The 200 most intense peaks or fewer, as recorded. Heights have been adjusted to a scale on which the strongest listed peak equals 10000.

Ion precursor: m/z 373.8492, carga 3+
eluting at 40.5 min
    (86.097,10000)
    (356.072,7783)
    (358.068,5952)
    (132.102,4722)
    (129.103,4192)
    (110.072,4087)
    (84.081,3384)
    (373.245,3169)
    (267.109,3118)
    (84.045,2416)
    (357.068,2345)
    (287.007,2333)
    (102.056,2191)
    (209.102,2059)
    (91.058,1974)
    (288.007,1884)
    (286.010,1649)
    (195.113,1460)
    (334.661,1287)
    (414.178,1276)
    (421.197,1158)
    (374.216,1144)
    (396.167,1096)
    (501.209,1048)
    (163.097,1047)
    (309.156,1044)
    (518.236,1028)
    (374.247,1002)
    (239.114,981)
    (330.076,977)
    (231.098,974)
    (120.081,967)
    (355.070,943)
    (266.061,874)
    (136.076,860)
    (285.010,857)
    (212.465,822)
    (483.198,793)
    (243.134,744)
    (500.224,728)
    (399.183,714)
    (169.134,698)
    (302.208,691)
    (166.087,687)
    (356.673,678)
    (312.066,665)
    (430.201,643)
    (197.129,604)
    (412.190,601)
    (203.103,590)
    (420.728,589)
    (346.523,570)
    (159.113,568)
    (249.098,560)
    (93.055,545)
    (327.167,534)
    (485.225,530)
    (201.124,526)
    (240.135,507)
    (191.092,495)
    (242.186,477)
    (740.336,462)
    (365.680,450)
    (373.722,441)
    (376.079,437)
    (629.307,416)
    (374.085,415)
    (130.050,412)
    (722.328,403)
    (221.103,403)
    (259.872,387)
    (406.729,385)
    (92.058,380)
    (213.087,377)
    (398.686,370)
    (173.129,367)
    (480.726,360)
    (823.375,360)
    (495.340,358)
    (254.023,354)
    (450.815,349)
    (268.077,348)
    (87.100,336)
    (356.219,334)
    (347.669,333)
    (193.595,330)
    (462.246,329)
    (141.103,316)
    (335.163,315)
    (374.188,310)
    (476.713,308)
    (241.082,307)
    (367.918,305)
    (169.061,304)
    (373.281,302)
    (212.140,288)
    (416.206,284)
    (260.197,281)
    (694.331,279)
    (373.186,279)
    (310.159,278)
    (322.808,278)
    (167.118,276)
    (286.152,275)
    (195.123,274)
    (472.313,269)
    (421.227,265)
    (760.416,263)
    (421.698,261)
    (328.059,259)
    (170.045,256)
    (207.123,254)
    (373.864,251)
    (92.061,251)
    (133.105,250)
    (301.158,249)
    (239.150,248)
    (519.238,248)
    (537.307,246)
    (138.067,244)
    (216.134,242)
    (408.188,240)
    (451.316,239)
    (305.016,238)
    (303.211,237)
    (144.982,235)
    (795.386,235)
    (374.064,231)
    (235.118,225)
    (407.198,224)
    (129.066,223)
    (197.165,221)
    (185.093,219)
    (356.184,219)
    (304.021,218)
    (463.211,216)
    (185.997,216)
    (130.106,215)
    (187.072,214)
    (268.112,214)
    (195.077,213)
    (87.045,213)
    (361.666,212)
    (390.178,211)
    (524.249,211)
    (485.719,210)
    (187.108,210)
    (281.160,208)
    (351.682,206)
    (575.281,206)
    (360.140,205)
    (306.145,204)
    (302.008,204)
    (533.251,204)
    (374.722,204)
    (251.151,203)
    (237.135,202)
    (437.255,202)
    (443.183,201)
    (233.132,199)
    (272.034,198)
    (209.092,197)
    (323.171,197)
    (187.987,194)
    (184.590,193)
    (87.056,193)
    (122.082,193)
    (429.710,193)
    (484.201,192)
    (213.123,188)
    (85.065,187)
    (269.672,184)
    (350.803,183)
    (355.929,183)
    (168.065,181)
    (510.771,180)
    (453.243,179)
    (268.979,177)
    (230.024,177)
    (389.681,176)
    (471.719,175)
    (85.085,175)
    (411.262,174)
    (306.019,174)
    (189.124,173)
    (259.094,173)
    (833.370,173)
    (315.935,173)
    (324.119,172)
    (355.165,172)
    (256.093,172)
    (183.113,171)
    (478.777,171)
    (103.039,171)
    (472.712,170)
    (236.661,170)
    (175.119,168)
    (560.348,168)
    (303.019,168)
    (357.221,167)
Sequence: HEFSKTEEL (0.99)
Mods: none
Formula: C49H74N12O18
Monoisotopic mass: 1118.5244 Da
Bond coverage: 7 of 8
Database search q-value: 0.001
Source protein: X-linked retinitis pigmentosa GTPase regulator (RPGR, Q92834)
Position in protein: 842-850
Species: Homo sapiens
Precursor neutral mass: 1118.526 Da
Ions assigned: 84.045 E-H2O immonium, 84.081 K-NH3 immonium, 85.085 K-NH3 immonium 13C, 86.097 L/I immonium, 87.100 L/I immonium 13C, 102.056 E immonium, 110.072 H immonium, 120.081 F immonium, 132.102 y1, 133.105 y1 13C, 239.114 a2, 243.134 y2-H2O, 249.098 b2-H2O, 267.109 b2, 268.112 b2 13C, 356.673 b6-H2O++, 360.140 int. TEE, 365.680 b6++, 396.167 b3-H2O, 414.178 b3, 421.197 b7-H2O++, 421.698 b7-H2O++ 13C, 430.201 b7++, 483.198 b4-H2O, 484.201 b4-H2O 13C, 485.719 b8-H2O++, 501.209 b4, 629.307 b5

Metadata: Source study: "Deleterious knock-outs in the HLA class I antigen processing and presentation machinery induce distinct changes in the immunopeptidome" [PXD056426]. Sampled organism(s): Homo sapiens. The study examines how knocking out single genes of the HLA class I antigen processing and presentation machinery (B2M, TAP1, TAP2, TAPBP, IRF2, PDIA3, ERAP1, GANAB, SPPL3, CANX, CALR) in isogenic HAP1 cells changes the presented immunopeptidome compared with wild type cells. Three biological replicates per clone were immunoprecipitated for HLA-I peptides and measured by DDA and DIA, alongside shotgun proteomics. Sample details: strain: HAP1; material: cultured cells; extract: HLA class I immunopeptides (W6/32 immunoprecipitation). The peptides went into the measurement without being digested by a protease. Note that the data were acquired on Q Exactive HF with HCD fragmentation.